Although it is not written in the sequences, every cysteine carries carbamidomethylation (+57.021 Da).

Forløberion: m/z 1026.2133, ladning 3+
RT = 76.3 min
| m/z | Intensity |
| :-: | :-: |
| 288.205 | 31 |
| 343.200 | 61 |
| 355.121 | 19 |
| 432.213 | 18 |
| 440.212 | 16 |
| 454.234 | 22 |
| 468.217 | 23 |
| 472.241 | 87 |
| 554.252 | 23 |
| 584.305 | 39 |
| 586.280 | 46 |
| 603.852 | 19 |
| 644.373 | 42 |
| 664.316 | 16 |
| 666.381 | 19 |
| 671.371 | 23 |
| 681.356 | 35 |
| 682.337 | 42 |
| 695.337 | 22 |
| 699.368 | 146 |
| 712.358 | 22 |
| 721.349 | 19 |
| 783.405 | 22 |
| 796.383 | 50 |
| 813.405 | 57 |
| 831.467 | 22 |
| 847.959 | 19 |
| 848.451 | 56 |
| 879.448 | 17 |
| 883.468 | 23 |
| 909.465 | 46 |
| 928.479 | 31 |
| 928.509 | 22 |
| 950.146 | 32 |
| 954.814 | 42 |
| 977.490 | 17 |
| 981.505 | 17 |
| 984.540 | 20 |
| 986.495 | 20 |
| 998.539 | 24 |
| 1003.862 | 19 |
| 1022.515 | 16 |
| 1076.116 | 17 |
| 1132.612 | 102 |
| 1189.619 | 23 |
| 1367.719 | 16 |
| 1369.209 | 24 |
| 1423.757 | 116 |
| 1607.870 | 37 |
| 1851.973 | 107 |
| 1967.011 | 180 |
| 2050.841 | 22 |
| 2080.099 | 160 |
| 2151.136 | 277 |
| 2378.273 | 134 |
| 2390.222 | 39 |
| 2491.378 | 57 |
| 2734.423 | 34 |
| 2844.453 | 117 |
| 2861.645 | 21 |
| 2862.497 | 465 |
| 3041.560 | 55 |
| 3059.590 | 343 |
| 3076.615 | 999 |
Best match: TIQENLNLALNSASAIGCHVVNIGALDLR
Probability correct: 99%
Calculated mass: 3075.6135 Da
Error: +1.5 ppm
Bonds covered: 16 of 28
Precursor neutral mass: 3075.618 Da
Specificity: one end was not made by the enzyme
Assignments: 3076.62 is p, 2862.50 is y27, 2151.14 is y21, 1967.01 is y19, 2080.10 is y20, 699.37 is b6, 2378.27 is y23, 2844.45 is y27-H2O, 1423.76 is y13, 1132.61 is y22++, 472.24 is b4, 343.20 is b3, 2491.38 is y24, 813.41 is b7, 796.38 is b7-NH3, 586.28 is b5, 909.47 is b8-NH3, 682.34 is b6-NH3, 644.37 is y6, 1607.87 is y15, 681.36 is b6-H2O, 2734.42 is y26, 288.21 is y2, 883.47 is y17++, 671.37 is a6, 1189.62 is y23++, 454.23 is b4-H2O, 355.12 is internal GCH, 603.85 is y11++, 847.96 is y16++, 1367.72 is y26++

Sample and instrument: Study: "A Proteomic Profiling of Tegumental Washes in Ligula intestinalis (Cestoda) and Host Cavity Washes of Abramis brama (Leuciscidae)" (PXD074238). Washes in PBS with protease inhibitors; SDS lysis, TCEP reduction, chloroacetamide alkylation, S-Trap trypsin digestion; nano-LC on Aurora C18 column, 70-min gradient; timsTOF Pro positive-mode DDA-PASEF. Recorded for this sample: extract: PBS wash with protease inhibitors. The proteins were cleaved with trypsin. What were the spectra measured on? timsTOF Pro.